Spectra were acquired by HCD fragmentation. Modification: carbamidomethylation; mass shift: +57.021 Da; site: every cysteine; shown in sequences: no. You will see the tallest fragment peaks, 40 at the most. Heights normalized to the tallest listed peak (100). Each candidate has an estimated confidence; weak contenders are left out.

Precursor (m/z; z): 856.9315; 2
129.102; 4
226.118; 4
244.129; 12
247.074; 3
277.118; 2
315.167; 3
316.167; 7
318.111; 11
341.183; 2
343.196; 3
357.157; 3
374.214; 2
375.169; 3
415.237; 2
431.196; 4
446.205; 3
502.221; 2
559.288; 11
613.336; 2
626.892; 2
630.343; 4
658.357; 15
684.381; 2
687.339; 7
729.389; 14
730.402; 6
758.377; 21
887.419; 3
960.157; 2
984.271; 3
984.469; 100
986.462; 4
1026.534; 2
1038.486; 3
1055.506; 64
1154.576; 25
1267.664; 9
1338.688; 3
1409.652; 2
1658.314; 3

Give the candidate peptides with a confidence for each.
KDMALVAPEAPSEQAR
Certainty: 0.99
Also possible: n/a

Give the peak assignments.
- y(3) +QAR, 374.21
- y(6) +PSE, 687.34
- y(7) +A, 758.38
- y(8) +E, 887.42
- y(9) +P, 984.47
- y(10) +A, 1055.51
- y(11) +V, 1154.58
- y(12) +L, 1267.66
- y(13) +A, 1338.69
- b(2) +KD, 244.13
- b(3) +M, 375.17
- b(4) +A, 446.21
- b(5) +L, 559.29
- b(6) +V, 658.36
- b(7) +A, 729.39
- b(10) +PEA, 1026.53
- y(10)-NH3, 1038.49
- b(2)-H2O, 226.12
- b(3)-H2O, 357.16
- internal-DM, 247.07
- internal-MAL, 316.17
- internal-DMA, 318.11
- internal-MALV, 415.24
- internal-DMAL, 431.20